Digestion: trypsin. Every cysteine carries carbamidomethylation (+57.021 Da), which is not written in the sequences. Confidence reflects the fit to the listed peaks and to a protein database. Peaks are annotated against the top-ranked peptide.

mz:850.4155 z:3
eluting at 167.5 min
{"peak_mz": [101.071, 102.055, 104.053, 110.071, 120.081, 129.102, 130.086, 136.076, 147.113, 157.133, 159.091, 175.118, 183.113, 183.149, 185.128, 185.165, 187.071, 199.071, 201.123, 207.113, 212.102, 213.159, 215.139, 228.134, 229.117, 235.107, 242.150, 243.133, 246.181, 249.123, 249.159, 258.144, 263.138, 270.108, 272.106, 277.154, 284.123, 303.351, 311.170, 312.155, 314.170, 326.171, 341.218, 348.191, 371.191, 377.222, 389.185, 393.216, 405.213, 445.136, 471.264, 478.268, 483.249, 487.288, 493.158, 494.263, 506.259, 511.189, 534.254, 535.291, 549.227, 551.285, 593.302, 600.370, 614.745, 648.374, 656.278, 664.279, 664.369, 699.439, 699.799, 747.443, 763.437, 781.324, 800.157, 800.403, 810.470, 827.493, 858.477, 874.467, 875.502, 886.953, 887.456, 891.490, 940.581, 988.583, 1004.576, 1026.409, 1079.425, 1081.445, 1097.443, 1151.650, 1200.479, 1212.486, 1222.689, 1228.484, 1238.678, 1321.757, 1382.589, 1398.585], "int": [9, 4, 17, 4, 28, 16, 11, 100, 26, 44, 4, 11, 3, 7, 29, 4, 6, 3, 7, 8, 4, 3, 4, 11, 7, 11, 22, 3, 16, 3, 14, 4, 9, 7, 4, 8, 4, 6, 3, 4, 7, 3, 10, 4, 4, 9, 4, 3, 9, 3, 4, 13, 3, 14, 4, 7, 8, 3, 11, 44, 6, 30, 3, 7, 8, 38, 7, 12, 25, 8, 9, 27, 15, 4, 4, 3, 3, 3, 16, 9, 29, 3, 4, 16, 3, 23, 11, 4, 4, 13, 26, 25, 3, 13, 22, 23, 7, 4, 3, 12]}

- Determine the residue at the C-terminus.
  Lysine, written K.

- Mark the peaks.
  147.113 -> y1 +K, 246.181 -> y2 +V, 377.222 -> y3 +M, 478.268 -> y4 +T, 535.291 -> y5 +G, 648.374 -> y6 +L, 747.443 -> y7 +V, 875.502 -> y8 +Q, 988.583 -> y9 +L, 1151.650 -> y10 +Y, 1222.689 -> y11 +A, 1321.757 -> y12 +V, 185.128 -> b2 +AI, 314.170 -> b3 +E, 371.191 -> b4 +G, 534.254 -> b5 +Y, 1026.409 -> b9, 1097.443 -> b10 +A, 1228.484 -> b11 +M, 1398.585 -> b13 +VA, 129.102 -> y1-H2O, 130.086 -> y1-NH3, 858.477 -> y8-NH3, 1079.425 -> b10-H2O, 157.133 -> a2, 506.259 -> a5, 185.165 -> internal VL-CO, 187.071 -> internal EG, 207.113 -> internal AY-CO, 213.159 -> internal VL, 215.139 -> internal IE-CO, 228.134 -> internal QV, 235.107 -> internal AY, 242.150 -> internal LQ, 243.133 -> internal IE, 249.159 -> internal YL-CO, 277.154 -> internal YL, 341.218 -> internal LQV, 348.191 -> internal AYL, 389.185 -> internal GTMV, 405.213 -> internal YLQ, 493.158 -> internal TEM[+15.9949]D, 101.071 -> immonium Q, 102.055 -> immonium E, 104.053 -> immonium M, 136.076 -> immonium Y

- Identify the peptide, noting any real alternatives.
  AIEGYTEM[+15.9949]DAMVAYLQVLGTMVK
Assignment confidence: near certain

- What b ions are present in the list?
  b2, b3, b4, b5, b9, b10, b11 and b13.

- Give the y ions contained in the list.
  y1, y2, y3, y4, y5, y6, y7, y8, y9, y10, y11 and y12.

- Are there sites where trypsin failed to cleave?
  None were missed.